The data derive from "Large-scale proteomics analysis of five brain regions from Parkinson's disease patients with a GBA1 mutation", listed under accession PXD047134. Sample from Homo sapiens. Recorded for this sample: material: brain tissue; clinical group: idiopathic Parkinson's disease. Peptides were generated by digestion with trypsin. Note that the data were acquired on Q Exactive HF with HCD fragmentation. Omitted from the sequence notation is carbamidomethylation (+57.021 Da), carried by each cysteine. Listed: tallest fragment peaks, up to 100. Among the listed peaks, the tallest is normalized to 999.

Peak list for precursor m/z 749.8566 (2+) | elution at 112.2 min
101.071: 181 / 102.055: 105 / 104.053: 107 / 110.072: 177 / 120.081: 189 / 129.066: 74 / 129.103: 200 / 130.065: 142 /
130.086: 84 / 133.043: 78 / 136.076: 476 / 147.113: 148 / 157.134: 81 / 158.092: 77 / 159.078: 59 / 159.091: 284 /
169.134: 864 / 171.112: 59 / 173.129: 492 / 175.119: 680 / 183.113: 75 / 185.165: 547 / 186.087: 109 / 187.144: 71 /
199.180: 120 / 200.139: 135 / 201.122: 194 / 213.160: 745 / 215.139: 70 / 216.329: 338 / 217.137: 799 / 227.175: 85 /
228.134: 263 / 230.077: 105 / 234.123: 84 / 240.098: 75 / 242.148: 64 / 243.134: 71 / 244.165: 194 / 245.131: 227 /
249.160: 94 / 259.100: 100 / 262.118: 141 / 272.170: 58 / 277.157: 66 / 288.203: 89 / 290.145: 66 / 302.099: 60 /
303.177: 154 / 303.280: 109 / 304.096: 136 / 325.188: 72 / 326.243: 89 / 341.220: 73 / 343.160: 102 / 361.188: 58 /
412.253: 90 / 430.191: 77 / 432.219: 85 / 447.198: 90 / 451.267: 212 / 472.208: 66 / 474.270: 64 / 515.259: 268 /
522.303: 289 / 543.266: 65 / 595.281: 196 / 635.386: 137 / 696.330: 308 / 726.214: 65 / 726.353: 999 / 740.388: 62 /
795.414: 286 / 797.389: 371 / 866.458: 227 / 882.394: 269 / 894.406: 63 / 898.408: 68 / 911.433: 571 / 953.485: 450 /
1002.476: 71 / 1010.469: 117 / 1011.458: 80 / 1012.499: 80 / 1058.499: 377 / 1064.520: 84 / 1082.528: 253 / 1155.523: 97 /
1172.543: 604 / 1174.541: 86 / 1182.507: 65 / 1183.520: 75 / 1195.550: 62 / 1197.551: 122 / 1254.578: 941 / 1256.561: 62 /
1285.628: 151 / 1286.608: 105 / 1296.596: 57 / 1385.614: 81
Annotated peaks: 175.119 y1 +R; 288.203 y2 +I; 451.267 y3 +Y; 522.303 y4 +A; 635.386 y5 +I; 795.414 y6 +C; 866.458 y7 +A; 953.485 y8 +S; 1082.528 y9 +E; 1197.551 y10 +D; 1254.578 y11 +G; 1385.614 y12 +M; 245.131 b2 +LM; 158.092 y1-17; 1064.520 y9-18; 217.137 a2; 302.099 internal GDE; 304.096 internal MGD; 102.055 imm. E; 104.053 imm. M; 133.043 imm. C(cam); 136.076 imm. Y
Matches:
* LMGDESACIAYIR: secure, 99%
Calculated mass: 1497.6956 Da
Bond coverage: 12 of 12
Taxon: Homo sapiens
Termini: one end was not made by the enzyme
Residues the ladder does not order: none